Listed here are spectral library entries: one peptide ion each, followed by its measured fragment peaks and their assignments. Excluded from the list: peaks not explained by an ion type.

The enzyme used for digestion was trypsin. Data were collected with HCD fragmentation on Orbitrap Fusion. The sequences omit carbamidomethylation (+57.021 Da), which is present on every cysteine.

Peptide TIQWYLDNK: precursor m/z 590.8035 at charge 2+
129.102	322	y1-H2O
130.086	98	y1-NH3
136.076	360	immonium Y
147.113	221	y1
159.092	73	immonium W
187.144	999	a2
197.128	83	b2-H2O
215.139	241	b2
242.150	87	int(IQ)
261.156	175	y2
343.198	85	b3
376.183	109	y3
474.732	99	y7-H2O++
489.268	108	y4
652.331	132	y5
838.409	186	y6
949.444	143	y7-NH3
966.469	161	y7
ID confidence: 99%